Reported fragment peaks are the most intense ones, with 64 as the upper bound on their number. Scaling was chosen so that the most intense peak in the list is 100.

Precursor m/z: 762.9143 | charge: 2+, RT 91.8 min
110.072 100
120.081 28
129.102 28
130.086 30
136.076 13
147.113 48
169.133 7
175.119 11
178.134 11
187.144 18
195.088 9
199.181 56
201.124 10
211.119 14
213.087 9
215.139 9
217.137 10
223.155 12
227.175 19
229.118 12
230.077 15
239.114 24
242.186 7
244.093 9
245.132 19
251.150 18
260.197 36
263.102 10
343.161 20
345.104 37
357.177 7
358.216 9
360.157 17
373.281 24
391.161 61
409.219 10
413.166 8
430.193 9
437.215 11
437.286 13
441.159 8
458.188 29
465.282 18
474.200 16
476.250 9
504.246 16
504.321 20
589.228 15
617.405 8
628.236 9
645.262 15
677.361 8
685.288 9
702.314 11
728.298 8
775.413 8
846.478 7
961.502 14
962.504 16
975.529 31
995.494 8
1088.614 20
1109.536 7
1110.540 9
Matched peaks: {"175.119": "y1", "775.413": "y6", "975.529": "y8", "1088.614": "y9", "437.215": "b4", "409.219": "a4", "110.072": "imm(H)"}
Rank 1: GELHLSILIENMR (fairly confident, 90%)
Mods: none | Precursor mass error: +0.7 ppm | Explained intensity: 17% | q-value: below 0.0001 | Stretches of unproven order: G1-H4, S6-I7, L8-M12

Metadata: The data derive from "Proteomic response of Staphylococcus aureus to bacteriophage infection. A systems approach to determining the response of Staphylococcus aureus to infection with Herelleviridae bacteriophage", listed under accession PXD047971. The sample is from Staphylococcus aureus. Experimental condition: strain: SA191REV (sequence type 239); material: cells; medium: LB. The protease here was trypsin. Run on Q Exactive HF.